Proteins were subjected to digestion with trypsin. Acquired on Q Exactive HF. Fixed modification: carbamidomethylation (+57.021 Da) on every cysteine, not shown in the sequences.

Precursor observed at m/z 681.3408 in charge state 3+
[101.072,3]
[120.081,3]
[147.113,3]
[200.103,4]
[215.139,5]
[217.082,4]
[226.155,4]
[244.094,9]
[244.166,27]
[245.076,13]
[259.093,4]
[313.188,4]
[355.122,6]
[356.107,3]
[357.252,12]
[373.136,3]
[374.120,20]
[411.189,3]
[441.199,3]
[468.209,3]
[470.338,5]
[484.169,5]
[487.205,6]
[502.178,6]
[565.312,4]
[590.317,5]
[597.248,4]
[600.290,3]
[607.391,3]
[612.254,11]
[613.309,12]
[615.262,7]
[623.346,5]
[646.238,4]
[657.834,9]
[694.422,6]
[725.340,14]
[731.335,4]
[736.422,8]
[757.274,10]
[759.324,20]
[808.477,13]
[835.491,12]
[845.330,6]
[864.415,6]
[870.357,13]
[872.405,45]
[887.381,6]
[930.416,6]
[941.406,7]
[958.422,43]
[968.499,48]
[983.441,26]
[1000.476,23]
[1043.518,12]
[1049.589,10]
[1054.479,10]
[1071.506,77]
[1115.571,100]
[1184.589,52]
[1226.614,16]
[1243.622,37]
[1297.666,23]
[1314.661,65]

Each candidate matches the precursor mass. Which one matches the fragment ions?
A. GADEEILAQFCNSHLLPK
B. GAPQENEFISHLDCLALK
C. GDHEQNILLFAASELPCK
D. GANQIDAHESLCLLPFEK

Option A. Totals of matched b and y ions: 16 for A, 1 for B, 1 for C and 1 for D.

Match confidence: 0.99
What each peak is: 147.113 y_1, 244.166 y_2, 357.252 y_3, 470.338 y_4, 607.391 y_5, 694.422 y_6, 808.477 y_7, 968.499 y_8, 1115.571 y_9, 1243.622 y_10, 1314.661 y_11, 657.834 y_11(2+), 244.094 b_3, 373.136 b_4, 502.178 b_5, 615.262 b_6, 226.155 y_2-H2O, 1226.614 y_10-NH3, 613.309 y_10-H2O(2+), 355.122 b_4-H2O, 484.169 b_5-H2O, 597.248 b_6-H2O, 101.072 a_2, 200.103 internal-AQ, 217.082 internal-DE-CO, 245.076 internal-DE, 259.093 internal-EE, 313.188 internal-LAQ, 356.107 internal-DEE-H2O, 374.120 internal-DEE, 487.205 internal-DEEI, 120.081 Imm-F